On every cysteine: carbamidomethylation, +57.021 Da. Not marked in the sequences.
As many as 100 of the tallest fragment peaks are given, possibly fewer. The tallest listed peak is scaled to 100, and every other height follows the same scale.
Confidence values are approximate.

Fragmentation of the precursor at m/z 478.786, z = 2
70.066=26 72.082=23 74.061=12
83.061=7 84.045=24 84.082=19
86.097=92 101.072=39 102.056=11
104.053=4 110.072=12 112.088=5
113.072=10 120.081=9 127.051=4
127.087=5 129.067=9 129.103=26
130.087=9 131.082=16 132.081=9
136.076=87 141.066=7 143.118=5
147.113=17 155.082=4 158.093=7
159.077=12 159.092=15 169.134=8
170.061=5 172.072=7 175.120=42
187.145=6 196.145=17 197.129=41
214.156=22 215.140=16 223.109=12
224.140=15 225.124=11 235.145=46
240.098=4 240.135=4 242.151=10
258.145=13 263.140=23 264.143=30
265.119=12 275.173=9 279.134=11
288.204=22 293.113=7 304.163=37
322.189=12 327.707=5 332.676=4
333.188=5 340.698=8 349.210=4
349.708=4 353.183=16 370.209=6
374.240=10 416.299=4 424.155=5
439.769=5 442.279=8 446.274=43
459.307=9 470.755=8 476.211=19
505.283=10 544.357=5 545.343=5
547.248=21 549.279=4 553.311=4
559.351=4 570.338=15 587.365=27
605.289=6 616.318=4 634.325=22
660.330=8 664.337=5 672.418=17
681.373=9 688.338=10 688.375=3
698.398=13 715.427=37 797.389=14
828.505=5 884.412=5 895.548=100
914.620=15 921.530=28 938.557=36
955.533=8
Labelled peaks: 175.120 [y1+]; 587.365 [y4+]; 715.427 [y5+]; 242.151 [b2+]; 370.209 [b3+]; 327.707 [b5++]; 158.093 [y1-NH3+]; 570.338 [y4-NH3+]; 698.398 [y5-NH3+]; 349.708 [y5-NH3++]; 224.140 [b2-H2O+]; 225.124 [b2-NH3+]; 353.183 [b3-NH3+]; 214.156 [a2+]; 84.045 [immonium Q-NH3]; 86.097 [immonium L/I]; 101.072 [immonium Q]; 112.088 [immonium R-NH3]
Candidate: LQQLK[+43.0058]QR
ID confidence: 75%
Runners-up: QLQLK[+43.0058]QR (confidence 10%); something unlisted (confidence 15%)
Measured neutral mass: 955.557 Da

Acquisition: Biological source: Enterobacter cloacae. Sample details: strain: ATCC 23355; material: cell lysate; extract: streptavidin enrichment of click-labelled proteins. Cleaved with trypsin. Instrument for these spectra: Q Exactive Plus. Where isotope peaks gave a fragment's charge, it was converted to its singly charged m/z.